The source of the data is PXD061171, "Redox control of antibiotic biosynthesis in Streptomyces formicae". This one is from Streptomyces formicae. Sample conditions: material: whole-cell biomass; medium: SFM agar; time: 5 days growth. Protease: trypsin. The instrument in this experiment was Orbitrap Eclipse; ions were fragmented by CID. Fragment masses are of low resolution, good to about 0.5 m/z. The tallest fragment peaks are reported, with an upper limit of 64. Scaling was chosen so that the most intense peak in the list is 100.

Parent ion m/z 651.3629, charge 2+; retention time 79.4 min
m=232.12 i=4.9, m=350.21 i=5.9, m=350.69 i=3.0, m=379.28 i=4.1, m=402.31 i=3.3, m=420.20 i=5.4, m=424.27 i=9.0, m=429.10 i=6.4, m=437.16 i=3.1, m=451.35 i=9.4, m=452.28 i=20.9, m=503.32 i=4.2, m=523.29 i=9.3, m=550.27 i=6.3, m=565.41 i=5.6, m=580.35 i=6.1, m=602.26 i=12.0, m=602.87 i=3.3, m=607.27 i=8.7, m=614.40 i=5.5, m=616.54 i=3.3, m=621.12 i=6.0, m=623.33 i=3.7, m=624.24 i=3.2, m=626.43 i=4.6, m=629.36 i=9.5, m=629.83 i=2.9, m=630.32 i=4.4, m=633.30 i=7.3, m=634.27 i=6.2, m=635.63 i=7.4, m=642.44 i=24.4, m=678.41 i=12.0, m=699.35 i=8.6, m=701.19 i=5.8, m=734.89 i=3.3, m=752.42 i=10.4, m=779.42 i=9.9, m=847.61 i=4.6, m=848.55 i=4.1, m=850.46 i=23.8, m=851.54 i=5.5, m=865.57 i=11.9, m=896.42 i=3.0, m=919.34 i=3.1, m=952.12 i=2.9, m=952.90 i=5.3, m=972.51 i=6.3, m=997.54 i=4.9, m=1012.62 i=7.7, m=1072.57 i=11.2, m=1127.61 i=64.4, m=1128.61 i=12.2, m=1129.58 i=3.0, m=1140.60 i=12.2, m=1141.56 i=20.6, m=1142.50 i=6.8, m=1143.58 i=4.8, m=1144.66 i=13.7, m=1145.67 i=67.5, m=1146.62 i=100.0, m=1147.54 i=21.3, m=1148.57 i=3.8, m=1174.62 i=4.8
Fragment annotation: y3 +FDR = 437.16, y4 +L = 550.27, y7 +GAT = 779.42, y8 +A = 850.46, b1 +[TMTpro]-F = 452.28, b2 +A = 523.29, b3 +G = 580.35, b5 +AT = 752.42, b6 +L = 865.57, b7 +F = 1012.62, b8 +D = 1127.61, y3-17 = 420.20, b6-18 = 847.61, a1 = 424.27, precursor-18^2 = 642.44, y8 13C = 851.54, b8 13C = 1128.61
Sequence: [TMTpro]-FAGATLFDR - very strong, 99%
Modifications: a TMTpro tag on the N-terminus; Formula: C54[13C]7H93N13[15N]2O16; Monoisotopic mass: 1300.7100 Da; Error: +0.9 ppm; Intensity explained: 34%; Cleavages seen: 7 of 8; Species: Streptomyces formicae; Cleavage: one end was not made by the enzyme